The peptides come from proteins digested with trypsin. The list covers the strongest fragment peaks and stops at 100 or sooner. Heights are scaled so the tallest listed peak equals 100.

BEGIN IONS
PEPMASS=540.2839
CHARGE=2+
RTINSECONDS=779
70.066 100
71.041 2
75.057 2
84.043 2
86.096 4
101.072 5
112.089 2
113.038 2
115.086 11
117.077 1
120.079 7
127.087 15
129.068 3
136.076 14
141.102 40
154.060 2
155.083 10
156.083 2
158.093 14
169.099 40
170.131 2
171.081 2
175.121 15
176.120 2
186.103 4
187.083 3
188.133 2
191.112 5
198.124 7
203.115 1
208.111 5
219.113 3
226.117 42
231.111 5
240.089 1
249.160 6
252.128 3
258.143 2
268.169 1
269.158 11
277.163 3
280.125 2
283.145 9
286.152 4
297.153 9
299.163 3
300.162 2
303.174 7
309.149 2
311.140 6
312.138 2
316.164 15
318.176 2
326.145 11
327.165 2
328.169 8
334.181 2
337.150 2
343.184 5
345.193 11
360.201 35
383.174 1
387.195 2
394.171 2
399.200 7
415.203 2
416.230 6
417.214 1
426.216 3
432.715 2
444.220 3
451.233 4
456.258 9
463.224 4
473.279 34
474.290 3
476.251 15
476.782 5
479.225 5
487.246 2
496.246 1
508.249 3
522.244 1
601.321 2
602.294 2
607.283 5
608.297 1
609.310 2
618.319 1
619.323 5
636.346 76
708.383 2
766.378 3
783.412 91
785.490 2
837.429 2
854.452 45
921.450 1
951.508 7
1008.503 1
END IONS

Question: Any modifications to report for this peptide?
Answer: No, there is none to report.

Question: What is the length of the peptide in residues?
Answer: A total of 10 residues.

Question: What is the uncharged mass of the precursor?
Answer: 1078.553 Da, where the mass equals 2 times (m/z − 1.00728).

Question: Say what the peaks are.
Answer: y1 at 175.12; y2 at 303.17; y3 at 360.20; y4 at 473.28; y5 at 636.35; y6 at 783.41; y7 at 854.45; y8 at 951.51; y8^2+ at 476.25; y9 at 1008.50; b2 at 129.07; b3 at 226.12; b4 at 297.15; b5 at 444.22; b6 at 607.28; y1-NH3 at 158.09; y2-NH3 at 286.15; y4-NH3 at 456.26; y5-NH3 at 619.32; y6-NH3 at 766.38; y7-NH3 at 837.43; y9-NH3^2+ at 496.25; b3-H2O at 208.11; b5-H2O at 426.22; a2 at 101.07; a3 at 198.12; a4 at 269.16; a5 at 416.23; int. GP-CO at 127.09; int. PA-CO at 141.10; int. GP at 155.08; int. PA at 169.10; int. AF at 219.11; int. FY-CO at 283.15; int. FY at 311.14; int. PAF at 316.16; int. PAFY at 479.23; imm P at 70.07; imm Q-NH3 at 84.04; imm L/I at 86.10; imm R-NH3 at 112.09; imm F at 120.08; imm Y at 136.08; int. GP 13C at 156.08; y4 13C at 474.29

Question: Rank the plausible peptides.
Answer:
  AGPAFYIGQR (99%)

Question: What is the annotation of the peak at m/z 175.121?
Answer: Ion: y1. m/z: 175.121. Corresponds to the last residue (R), charge 1+.

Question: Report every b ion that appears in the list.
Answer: b2, b3, b4, b5 and b6.

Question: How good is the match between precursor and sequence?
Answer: Theory gives m/z 540.2853; the error is then -2.5 ppm.

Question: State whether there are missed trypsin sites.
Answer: No missed cleavages.